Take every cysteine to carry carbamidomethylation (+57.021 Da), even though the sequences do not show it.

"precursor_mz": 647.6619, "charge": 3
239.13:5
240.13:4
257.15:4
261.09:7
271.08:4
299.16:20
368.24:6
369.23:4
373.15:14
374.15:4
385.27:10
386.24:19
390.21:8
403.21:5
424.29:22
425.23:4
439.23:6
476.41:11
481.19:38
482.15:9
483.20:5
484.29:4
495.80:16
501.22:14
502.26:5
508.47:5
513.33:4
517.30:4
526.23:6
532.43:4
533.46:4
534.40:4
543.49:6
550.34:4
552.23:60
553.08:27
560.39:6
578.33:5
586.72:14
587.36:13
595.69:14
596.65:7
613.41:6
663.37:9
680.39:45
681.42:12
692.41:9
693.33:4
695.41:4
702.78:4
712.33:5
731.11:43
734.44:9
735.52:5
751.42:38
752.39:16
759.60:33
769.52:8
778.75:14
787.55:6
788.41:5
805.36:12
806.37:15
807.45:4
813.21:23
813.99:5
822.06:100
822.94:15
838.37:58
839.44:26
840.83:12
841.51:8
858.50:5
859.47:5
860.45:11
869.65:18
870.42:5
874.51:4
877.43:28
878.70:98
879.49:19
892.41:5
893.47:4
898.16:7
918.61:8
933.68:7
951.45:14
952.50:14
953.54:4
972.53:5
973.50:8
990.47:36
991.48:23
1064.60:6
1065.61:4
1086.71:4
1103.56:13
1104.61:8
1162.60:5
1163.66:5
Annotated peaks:
* 261.09 = y2
* 424.29 = y3
* 481.19 = y4
* 552.23 = y5
* 680.39 = y6
* 751.42 = y7
* 838.37 = y8
* 951.45 = y9
* 476.41 = y9++
* 1064.60 = y10
* 778.75 = y15++
* 822.06 = y16++
* 878.70 = y17++
* 299.16 = b3
* 386.24 = b4
* 806.37 = b8
* 877.43 = b9
* 439.23 = b9++
* 990.47 = b10
* 495.80 = b10++
* 1103.56 = b11
* 595.69 = b12++
* 731.11 = b15++
* 759.60 = b16++
* 840.83 = b17++
* 663.37 = y6-NH3
* 869.65 = y17-H2O++
* 526.23 = b6-H2O
* 973.50 = b10-NH3
* 425.23 = y3 iso1
* 482.15 = y4 iso1
* 553.08 = y5 iso1
* 681.42 = y6 iso1
* 752.39 = y7 iso1
* 807.45 = b8 iso1
* 839.44 = y8 iso1
* 991.48 = b10 iso1
* 1065.61 = y10 iso1
* 1104.61 = b11 iso1
Ranked matches:
* NALSSADFAILSAQAGYNK, high
Formula: C85H133N23O29
Calculated mass: 1939.9640 Da
Intensity explained: 69%
Bond coverage: 13 of 18
Protein match: P60-like lipoprotein (mhp364, Q600U0)
Observed mass: 1939.964 Da

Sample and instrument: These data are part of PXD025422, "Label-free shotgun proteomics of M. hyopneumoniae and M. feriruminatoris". The study covers Mesomycoplasma hyopneumoniae 232 and Mycoplasma feriruminatoris. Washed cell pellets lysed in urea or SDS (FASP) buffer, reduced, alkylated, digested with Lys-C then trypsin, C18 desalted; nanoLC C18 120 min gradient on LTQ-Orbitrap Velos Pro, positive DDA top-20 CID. The sample: strain: 232; material: cells; medium: Hayflick medium without glucose with 0.5% sodium pyruvate; time: 48 h growth. The proteins were cleaved with trypsin. The instrument was LTQ Orbitrap Velos, and the fragmentation method was CID. Fragments were measured at unit resolution, so match them within 0.5 m/z.